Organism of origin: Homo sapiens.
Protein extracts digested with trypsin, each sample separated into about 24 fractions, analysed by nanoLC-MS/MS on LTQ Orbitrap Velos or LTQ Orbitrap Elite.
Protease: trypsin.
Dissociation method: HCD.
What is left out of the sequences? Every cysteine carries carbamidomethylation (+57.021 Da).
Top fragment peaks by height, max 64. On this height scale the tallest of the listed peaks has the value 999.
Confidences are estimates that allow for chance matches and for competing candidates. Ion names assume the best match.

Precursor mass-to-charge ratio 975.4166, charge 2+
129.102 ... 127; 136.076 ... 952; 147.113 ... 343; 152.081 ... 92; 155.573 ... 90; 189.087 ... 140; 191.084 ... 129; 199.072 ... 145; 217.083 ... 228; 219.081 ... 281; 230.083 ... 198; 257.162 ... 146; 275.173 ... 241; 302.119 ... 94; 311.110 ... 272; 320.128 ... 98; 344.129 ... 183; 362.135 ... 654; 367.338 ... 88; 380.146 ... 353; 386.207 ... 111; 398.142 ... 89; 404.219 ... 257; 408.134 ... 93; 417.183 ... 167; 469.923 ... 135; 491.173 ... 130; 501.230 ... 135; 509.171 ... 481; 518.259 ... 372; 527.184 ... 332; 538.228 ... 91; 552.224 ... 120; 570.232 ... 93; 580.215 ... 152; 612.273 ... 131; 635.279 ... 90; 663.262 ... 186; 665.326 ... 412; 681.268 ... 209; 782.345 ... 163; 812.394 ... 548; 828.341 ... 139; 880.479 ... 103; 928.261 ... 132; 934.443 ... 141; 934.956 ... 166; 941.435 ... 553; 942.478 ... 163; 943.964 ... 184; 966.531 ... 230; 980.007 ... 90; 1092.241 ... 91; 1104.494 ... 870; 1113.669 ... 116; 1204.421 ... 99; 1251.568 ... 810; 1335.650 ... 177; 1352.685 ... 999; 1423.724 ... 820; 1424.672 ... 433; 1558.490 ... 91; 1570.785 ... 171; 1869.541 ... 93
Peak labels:
* 147.113 = y1
* 275.173 = y2
* 404.219 = y3
* 518.259 = y4
* 665.326 = y5
* 812.394 = y6
* 941.435 = y7
* 1104.494 = y8
* 1251.568 = y9
* 217.083 = b2
* 380.146 = b3
* 527.184 = b4
* 129.102 = y1-H2O
* 257.162 = y2-H2O
* 386.207 = y3-H2O
* 501.230 = y4-NH3
* 199.072 = b2-H2O
* 362.135 = b3-H2O
* 509.171 = b4-H2O
* 580.215 = b5-H2O
* 681.268 = b6-H2O
* 189.087 = a2
* 191.084 = internal-M(+15.99)A-CO
* 219.081 = internal-M(+15.99)A
* 302.119 = internal-M(+15.99)AT-H2O
* 320.128 = internal-M(+15.99)AT
* 538.228 = internal-EFFN
* 136.076 = imm Y
Proposed peptide: ESYM(+15.99)ATFYEFFNEQK (99%)
Elemental formula: C90H120N18O29S
Precursor error: -0.1 ppm
Share of listed intensity explained: 58%
Measured neutral mass: 1948.819 Da
Residues the ladder does not order: E1-S2, A5-T6